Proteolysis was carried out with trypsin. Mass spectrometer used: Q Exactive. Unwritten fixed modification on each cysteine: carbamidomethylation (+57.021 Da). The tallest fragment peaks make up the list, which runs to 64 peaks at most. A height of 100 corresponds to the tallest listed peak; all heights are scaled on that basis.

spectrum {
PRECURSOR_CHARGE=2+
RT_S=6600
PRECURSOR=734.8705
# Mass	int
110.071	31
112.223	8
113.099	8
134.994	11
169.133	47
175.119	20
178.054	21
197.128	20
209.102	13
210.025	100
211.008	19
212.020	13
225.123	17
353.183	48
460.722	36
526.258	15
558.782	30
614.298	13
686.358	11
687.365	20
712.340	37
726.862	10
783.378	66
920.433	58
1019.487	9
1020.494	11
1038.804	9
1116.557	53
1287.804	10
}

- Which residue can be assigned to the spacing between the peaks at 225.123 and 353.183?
  The distance between the peaks is 128.060, which fits the residue mass of glutamine (Q), 128.059.

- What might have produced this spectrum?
  1. (pyro)-QLQPVHAWYSTR, 0.99

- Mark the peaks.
  175.119 is y1 +R | 526.258 is y4 +YST | 712.340 is y5 +W | 783.378 is y6 +A | 920.433 is y7 +H | 460.722 is y7^2 | 1116.557 is y9 +PV | 558.782 is y9^2 | 225.123 is b2 +(pyro)-QL | 353.183 is b3 +Q | 686.358 is b6 +PVH | 614.298 is y10-17^2 | 197.128 is a2 | 209.102 is internal HA | 110.071 is H immonium